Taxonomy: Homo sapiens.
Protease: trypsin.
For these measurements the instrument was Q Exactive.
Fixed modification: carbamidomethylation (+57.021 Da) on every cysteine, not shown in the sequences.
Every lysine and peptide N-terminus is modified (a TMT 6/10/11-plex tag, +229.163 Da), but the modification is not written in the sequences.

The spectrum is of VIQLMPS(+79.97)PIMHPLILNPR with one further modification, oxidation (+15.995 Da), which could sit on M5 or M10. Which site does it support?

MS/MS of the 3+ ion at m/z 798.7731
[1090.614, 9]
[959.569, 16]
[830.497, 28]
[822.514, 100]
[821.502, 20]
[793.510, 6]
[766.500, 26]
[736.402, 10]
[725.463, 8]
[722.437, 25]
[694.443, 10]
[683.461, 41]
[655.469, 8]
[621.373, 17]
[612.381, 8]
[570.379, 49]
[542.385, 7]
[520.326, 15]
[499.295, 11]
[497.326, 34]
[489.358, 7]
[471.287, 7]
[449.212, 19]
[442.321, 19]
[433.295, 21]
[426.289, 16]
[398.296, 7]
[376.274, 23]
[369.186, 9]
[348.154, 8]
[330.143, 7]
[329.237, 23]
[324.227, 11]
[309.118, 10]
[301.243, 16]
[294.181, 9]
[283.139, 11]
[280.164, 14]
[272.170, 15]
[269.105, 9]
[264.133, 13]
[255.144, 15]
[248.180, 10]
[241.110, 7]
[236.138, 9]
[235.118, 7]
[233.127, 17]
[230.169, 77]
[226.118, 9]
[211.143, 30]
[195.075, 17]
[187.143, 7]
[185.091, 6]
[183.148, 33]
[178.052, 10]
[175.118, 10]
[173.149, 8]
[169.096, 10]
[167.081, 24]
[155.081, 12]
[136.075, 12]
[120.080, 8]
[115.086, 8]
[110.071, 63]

The site is M5, and the peptide is written VIQLM(+15.99)PS(+79.97)PIMHPLILNPR. M5, not M10, is consistent with b_5 at 830.497 and y_9 at 1090.614.

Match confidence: 99%
Fragment assignments: imm. H 110.071, y_1 175.118, whole tag 230.169, y_2-NH3 255.144, y_2 272.170, a_1 301.243, int. PLI 324.227, b_1 329.237, y_3-NH3 369.186, b_2 442.321, y_4 499.295, a_3 542.385, b_3 570.379, y_5 612.381, a_4 655.469, b_4 683.461, y_6 725.463, b_5-CH4SO 766.500, y_7 822.514, b_5 830.497, y_8 959.569, y_9 1090.614